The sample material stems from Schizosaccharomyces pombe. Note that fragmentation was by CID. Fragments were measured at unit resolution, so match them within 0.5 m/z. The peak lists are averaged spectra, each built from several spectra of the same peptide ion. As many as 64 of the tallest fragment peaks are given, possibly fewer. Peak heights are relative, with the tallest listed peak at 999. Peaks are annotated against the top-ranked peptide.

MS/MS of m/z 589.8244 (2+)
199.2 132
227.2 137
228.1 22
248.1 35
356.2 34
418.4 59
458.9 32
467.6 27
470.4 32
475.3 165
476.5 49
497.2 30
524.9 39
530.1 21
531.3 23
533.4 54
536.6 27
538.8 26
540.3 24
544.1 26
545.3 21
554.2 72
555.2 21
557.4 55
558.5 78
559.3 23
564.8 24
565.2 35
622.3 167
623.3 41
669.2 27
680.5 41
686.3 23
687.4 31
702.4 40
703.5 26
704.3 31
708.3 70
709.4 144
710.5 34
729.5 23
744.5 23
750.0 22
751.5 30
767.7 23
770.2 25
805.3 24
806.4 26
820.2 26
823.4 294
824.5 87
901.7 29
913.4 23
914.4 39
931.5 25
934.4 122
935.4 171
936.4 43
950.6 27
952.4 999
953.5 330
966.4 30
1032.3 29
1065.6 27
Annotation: 248.1 -> y(2) +TK; 418.4 -> y(4) +GL; 475.3 -> y(5) +G; 622.3 -> y(6) +F; 709.4 -> y(7) +S; 823.4 -> y(8) +N; 952.4 -> y(9) +E; 1065.6 -> y(10) +I; 227.2 -> b(2) +LI; 356.2 -> b(3) +E; 470.4 -> b(4) +N; 557.4 -> b(5) +S; 704.3 -> b(6) +F; 931.5 -> b(9) +GGL; 806.4 -> y(8)-NH3; 934.4 -> y(9)-H2O; 935.4 -> y(9)-NH3; 540.3 -> b(5)-NH3; 686.3 -> b(6)-H2O; 687.4 -> b(6)-NH3; 744.5 -> b(7)-NH3; 913.4 -> b(9)-H2O; 914.4 -> b(9)-NH3; 199.2 -> a(2); 623.3 -> y(6) 13C; 710.5 -> y(7) 13C; 824.5 -> y(8) 13C; 936.4 -> y(9)-NH3 13C; 953.5 -> y(9) 13C
Putative peptide: LIENSFGGLTK (99%)
Modified residues: none; Theoretical neutral mass: 1177.6343 Da; Explained intensity: 75%; Bond coverage: 8 of 10; From protein: Imidazole glycerol phosphate synthase hisHF (his4, O94303); Species: Schizosaccharomyces pombe; Residues the ladder does not order: G8-L9, T10-K11